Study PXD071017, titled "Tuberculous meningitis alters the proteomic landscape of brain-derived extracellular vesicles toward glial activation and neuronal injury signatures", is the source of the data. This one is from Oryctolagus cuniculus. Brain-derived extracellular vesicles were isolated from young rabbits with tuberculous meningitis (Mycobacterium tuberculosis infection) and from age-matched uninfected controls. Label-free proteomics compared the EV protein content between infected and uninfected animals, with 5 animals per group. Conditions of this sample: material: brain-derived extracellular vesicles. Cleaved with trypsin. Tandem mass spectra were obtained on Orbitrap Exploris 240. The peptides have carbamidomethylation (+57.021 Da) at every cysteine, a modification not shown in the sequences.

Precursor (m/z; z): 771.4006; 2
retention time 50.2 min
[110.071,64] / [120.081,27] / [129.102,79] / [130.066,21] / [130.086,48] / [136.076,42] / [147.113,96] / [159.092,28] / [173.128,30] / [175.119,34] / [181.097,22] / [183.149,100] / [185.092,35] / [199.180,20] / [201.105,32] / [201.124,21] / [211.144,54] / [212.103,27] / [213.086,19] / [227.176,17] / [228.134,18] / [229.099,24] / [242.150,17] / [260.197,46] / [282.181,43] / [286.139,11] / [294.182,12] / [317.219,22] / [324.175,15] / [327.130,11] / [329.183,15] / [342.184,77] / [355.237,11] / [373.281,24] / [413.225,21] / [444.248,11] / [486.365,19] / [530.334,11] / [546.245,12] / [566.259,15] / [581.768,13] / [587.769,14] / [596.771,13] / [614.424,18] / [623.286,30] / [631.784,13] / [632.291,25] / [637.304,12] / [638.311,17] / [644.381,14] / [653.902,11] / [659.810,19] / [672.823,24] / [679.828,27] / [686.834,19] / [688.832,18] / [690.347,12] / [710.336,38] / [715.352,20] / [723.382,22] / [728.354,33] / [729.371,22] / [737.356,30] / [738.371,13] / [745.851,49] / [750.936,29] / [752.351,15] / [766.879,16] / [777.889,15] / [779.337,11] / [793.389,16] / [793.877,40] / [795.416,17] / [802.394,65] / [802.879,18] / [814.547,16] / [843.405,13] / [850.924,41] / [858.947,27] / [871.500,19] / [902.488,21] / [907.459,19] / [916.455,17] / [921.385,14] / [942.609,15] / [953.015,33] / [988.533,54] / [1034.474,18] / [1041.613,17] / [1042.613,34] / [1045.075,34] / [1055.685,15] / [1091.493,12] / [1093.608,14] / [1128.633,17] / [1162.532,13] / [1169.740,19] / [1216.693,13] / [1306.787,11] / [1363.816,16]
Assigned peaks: 147.113 y1, 260.197 y2, 317.219 y3, 530.334 y5, 644.381 y6, 871.500 y8, 1041.613 y10, 1128.633 y11, 213.086 b2, 327.130 b3, 129.102 y1-H2O, 130.086 y1-NH3, 185.092 a2
Top candidate: DPNSSGLNLNNVGIK
Match probability: 0.90
Bond coverage: 10 of 14
From protein: glutathione-disulfide reductase (GSR, G1TD98)
Position in protein: 279-293
Organism: Oryctolagus cuniculus
Measured neutral mass: 1540.787 Da
Order not shown by the fragments: D1-P2, G6-L7, N8-L9, N11-V12